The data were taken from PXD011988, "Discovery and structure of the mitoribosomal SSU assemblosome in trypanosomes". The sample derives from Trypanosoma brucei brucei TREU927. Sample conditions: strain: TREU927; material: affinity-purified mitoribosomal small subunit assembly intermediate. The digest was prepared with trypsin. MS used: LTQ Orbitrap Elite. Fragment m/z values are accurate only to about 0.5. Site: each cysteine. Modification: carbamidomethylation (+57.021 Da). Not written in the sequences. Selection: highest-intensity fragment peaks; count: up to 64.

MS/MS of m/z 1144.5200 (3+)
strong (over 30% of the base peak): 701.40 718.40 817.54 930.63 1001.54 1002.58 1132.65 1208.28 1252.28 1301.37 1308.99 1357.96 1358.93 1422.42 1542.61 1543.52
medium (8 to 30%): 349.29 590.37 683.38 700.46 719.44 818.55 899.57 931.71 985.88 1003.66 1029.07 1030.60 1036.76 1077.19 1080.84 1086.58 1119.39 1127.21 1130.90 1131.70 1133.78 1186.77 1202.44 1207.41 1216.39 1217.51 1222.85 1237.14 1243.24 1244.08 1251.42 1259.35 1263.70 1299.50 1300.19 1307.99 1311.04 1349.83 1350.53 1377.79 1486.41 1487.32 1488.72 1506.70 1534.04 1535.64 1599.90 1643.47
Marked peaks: 349.29 y3, 590.37 y5, 700.46 y6-H2O, 701.40 y6-NH3, 718.40 y6, 719.44 y6 M+1, 817.54 y7, 818.55 y7 M+1, 930.63 y8, 931.71 y8 M+1, 1001.54 y9, 1002.58 y9 M+1, 1030.60 y25+++, 1132.65 y10, 1133.78 y10 M+1, 1208.28 y20++, 1216.39 b19++, 1251.42 b20++, 1263.70 y11, 1307.99 b21++, 1357.96 b22++, 1377.79 y12, 1488.72 y24++ or y13-H2O, 1506.70 y13, 1542.61 b25++, 1599.90 b26++, 1643.47 b27++
Leading candidate: NVEIPHYYLFEECCAENMMALVQQLN[Deamidated]SK
Probability correct: 0.45
Lower-ranked matches: NVEIPHYYLFEECCAENMMALVQQ[Deamidated]LNSK (prob. 0.35); NVEIPHYYLFEECCAENMMALVQ[Deamidated]QLNSK (prob. 0.20)
From protein: Dihydrolipoamide acetyltransferase component of pyruvate dehydrogenase complex (Tb10.6k15.3080, Q38AK7)